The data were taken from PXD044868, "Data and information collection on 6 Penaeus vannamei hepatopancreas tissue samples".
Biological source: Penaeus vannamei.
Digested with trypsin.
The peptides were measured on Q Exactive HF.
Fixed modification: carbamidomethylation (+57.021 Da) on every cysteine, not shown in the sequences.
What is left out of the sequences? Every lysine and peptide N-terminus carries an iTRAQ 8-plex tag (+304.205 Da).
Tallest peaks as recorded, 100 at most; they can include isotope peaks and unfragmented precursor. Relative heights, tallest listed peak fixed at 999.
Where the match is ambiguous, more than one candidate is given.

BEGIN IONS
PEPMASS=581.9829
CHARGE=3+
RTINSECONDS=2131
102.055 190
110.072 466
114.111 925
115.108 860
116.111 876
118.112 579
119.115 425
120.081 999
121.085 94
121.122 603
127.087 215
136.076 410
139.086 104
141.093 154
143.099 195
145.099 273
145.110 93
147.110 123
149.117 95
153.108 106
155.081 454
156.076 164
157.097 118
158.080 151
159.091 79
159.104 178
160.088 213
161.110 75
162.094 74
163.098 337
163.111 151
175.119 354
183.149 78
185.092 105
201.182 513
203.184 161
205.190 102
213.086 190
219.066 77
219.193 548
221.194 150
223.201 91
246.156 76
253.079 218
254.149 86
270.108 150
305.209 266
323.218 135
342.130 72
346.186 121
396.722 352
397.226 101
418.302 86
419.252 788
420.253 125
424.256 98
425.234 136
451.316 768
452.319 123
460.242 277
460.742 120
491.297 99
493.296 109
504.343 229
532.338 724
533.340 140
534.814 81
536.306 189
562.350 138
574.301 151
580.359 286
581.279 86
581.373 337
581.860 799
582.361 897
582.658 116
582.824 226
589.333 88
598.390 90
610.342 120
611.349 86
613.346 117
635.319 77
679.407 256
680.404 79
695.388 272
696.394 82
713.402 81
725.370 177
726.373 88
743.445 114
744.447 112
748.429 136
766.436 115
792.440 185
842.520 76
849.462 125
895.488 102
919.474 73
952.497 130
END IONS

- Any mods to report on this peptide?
  No modification to report.

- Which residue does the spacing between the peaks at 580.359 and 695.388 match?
  Measured gap 115.029 versus residue mass 115.027: a match to aspartate (D).

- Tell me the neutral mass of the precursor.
  1742.927 Da = 3 × (m/z − 1.00728).

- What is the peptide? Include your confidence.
  * NIFSEGPDEK - 0.99

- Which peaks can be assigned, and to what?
  451.316 y1
580.359 y2
695.388 y3
792.440 y4
396.722 y4 2+
849.462 y5
425.234 y5 2+
419.252 b1
532.338 b2
679.407 b3
766.436 b4
895.488 b5
952.497 b6
562.350 y2-H2O
748.429 b4-H2O
504.343 a2
270.108 int GPD
342.130 int PDE
102.055 immonium E
305.209 whole tag
114.111 tag reporter
115.108 tag reporter
116.111 tag reporter
118.112 tag reporter
119.115 tag reporter
121.122 tag reporter
397.226 y4 2+ isotope
420.253 b1 isotope
452.319 y1 isotope
533.340 b2 isotope
696.394 y3 isotope

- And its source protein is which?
  Protein RRP5-like (C7M84_017054, A0A3R7MLQ8), residues 325 to 334.